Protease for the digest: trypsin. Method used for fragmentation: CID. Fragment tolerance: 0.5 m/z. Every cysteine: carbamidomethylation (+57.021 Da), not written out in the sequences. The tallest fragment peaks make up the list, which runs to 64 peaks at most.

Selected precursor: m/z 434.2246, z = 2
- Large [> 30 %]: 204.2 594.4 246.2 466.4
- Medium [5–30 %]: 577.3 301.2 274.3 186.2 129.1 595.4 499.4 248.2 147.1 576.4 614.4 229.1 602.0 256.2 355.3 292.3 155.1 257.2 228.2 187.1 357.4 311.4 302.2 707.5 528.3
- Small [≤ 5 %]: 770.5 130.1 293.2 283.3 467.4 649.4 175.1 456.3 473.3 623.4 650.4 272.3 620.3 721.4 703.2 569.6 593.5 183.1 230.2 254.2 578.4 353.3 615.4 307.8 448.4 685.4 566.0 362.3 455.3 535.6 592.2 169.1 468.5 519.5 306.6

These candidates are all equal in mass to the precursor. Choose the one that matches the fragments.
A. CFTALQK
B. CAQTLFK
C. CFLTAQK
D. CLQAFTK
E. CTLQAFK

D
In terms of matched b and y ions, the counts are 6 for A, 4 for B, 5 for C, 9 for D and 3 for E.

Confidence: 99%
Matched peaks: 594.4 y5 | 246.2 a2 | 466.4 y4 | 577.3 y5-NH3 | 274.3 b2 | 129.1 y1-H2O | 595.4 y5 13C | 248.2 y2 | 147.1 y1 | 576.4 y5-H2O | 256.2 b2-H2O | 707.5 y6 | 467.4 y4 13C | 456.3 b4-NH3 | 473.3 b4 | 620.3 b5 | 721.4 b6 | 578.4 y5-NH3 13C | 455.3 b4-H2O